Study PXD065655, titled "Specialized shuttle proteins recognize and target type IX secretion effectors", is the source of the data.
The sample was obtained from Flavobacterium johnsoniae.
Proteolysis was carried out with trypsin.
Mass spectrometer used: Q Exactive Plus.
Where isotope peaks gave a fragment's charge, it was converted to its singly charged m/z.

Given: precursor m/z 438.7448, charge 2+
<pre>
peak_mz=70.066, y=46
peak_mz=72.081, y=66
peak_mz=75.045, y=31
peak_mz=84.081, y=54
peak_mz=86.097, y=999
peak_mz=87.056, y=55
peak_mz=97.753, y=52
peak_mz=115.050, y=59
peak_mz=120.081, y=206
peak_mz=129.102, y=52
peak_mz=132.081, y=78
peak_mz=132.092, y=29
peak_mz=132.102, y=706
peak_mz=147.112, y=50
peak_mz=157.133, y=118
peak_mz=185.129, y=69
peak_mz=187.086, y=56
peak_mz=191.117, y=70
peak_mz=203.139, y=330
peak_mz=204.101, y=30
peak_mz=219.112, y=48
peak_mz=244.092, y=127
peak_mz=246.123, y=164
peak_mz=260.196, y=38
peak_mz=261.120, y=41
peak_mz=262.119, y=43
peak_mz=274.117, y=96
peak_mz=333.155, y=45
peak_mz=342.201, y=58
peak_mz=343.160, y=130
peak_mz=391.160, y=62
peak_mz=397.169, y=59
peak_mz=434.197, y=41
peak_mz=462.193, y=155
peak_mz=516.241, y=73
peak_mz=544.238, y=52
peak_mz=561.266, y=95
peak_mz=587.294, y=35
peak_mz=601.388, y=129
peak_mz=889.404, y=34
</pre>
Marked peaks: 132.102 [y1], 203.139 [y2], 219.112 [b2], 333.155 [b3], 462.193 [b4], 561.266 [b5], 185.129 [y2-H2O], 544.238 [b5-NH3], 191.117 [a2], 244.092 [internal NE], 262.119 [internal FN], 342.201 [internal EVI], 343.160 [internal NEV], 391.160 [internal FNE], 72.081 [imm V], 86.097 [imm L/I], 87.056 [imm N], 120.081 [imm F]
Top hit: AFNEVIAL
Conf.: 99%
Next best: none close
Mods: none | Calculated mass: 875.4753 Da | Bonds covered: 6 of 7 | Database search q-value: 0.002 | Protein: Tetratricopeptide repeat-containing protein (SAMN05444388_1117, A0A1M5T6F1) | Neutral mass: 875.475 Da | Residues the ladder does not order: A1-F2